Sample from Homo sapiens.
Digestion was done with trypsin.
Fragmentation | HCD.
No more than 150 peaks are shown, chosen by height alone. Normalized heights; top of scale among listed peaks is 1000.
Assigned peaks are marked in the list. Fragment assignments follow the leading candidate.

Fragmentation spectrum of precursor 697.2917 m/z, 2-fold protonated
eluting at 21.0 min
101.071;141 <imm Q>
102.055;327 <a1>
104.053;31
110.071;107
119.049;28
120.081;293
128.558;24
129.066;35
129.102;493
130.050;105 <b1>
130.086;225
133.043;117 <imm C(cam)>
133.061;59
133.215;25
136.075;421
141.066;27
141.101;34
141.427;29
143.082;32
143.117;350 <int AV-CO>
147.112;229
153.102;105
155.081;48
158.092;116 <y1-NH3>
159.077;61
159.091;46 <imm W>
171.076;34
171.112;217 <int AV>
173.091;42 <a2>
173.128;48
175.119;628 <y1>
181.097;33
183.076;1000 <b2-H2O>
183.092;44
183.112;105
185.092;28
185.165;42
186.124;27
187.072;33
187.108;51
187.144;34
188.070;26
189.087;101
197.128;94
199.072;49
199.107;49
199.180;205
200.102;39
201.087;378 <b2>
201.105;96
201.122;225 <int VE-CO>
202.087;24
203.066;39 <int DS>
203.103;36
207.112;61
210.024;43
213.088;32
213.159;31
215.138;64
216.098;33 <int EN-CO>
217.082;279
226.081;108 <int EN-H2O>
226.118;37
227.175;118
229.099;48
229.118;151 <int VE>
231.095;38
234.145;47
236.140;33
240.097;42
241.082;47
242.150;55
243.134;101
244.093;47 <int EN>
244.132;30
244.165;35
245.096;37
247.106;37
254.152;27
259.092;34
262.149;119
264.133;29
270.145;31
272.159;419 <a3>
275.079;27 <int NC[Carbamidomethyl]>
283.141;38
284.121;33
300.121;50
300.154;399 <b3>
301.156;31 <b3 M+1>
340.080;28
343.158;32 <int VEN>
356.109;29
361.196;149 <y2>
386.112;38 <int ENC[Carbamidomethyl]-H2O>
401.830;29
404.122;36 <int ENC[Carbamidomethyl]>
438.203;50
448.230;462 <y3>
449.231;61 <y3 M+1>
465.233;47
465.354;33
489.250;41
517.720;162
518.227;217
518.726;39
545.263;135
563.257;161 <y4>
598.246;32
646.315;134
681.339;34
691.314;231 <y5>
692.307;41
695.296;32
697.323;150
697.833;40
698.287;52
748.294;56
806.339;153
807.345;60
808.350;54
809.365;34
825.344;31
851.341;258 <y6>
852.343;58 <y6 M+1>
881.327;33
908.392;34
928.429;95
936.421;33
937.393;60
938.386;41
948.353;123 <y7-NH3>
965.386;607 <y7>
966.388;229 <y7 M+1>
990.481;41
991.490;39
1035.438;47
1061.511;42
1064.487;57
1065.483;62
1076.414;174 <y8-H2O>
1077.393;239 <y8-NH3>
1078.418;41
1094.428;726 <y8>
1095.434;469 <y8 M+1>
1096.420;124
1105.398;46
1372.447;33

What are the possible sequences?
- [Acetyl]-SAVENC[Carbamidomethyl]QDSWR, probability 0.99

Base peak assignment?
The ion b2-H2O accounts for m/z 183.076: the first 2 residues (SA), charge 1+ after loss of water.

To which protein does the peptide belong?
6-phosphogluconate dehydrogenase, decarboxylating (PGD, P52209), residues 397 to 407.